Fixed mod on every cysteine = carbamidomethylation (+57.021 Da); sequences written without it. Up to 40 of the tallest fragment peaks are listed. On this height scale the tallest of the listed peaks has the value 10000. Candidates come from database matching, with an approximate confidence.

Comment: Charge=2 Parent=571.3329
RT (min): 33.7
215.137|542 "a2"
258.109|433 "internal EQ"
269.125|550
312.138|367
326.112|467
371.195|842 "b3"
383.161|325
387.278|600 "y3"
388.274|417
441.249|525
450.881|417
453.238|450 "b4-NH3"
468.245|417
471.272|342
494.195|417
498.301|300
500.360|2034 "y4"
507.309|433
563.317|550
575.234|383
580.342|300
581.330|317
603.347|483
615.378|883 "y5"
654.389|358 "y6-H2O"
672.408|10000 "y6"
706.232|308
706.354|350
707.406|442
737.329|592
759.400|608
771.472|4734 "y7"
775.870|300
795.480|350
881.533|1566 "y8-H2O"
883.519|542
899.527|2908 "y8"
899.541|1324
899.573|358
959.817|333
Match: LEQVGDIIVR
Estimated probability: 0.99
Modified residues: none; Formula: C50H88N14O16; Calculated monoisotopic mass: 1140.6503 Da; Mass error: +0.9 ppm; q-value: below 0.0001; Protein: Na/Pi-cotransporter family protein (BruAb1_1476, Q57C30); Position in protein: 421-430; Organism: Brucella abortus; Measured neutral mass: 1140.651 Da; Residues the ladder does not order: L1-E2, I8-R10

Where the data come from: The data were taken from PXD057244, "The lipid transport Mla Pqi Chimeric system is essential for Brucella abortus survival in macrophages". Species sampled: Brucella abortus. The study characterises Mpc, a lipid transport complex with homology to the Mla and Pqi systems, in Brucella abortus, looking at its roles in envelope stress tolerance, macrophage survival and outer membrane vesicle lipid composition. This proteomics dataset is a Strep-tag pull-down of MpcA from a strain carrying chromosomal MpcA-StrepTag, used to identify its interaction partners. The peptides result from digestion with trypsin. Instrument: timsTOF Pro.